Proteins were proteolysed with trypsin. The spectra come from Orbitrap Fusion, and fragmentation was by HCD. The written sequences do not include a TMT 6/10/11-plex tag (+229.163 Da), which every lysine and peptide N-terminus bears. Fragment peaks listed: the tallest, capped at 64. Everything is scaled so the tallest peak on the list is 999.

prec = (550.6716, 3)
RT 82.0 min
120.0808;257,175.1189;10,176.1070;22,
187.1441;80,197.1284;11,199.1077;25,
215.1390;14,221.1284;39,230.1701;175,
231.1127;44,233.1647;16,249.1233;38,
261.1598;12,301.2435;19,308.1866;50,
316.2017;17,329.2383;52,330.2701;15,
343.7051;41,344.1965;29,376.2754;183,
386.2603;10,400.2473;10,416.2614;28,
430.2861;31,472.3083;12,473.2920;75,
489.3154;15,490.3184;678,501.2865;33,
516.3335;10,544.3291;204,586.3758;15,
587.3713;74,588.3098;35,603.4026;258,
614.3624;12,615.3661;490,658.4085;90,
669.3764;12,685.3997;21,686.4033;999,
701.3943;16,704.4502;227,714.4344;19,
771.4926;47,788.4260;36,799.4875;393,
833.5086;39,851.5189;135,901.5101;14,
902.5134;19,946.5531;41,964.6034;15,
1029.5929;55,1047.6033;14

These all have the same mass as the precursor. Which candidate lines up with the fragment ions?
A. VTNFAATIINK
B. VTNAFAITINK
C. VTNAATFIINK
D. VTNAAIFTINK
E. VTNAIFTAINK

Candidate D, VTNAAIFTINK.

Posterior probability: 99%
Peak annotations: 376.2754 (y1); 490.3184 (y2); 603.4026 (y3); 704.4502 (y4); 851.5189 (y5); 964.6034 (y6); 329.2383 (b1); 430.2861 (b2); 544.3291 (b3); 615.3661 (b4); 686.4033 (b5); 799.4875 (b6); 946.5531 (b7); 1047.6033 (b8); 472.3083 (y2-H2O); 473.2920 (y2-NH3); 586.3758 (y3-NH3); 833.5086 (y5-H2O); 669.3764 (b5-NH3); 1029.5929 (b8-H2O); 301.2435 (a1); 516.3335 (a3); 587.3713 (a4); 658.4085 (a5); 771.4926 (a6); 187.1441 (TI-CO internal); 197.1284 (TI-H2O internal); 215.1390 (TI internal); 221.1284 (FT-CO internal); 231.1127 (FT-H2O internal); 233.1647 (IF-CO internal); 249.1233 (FT internal); 261.1598 (IF internal); 120.0808 (immonium F); 230.1701 (tag ion)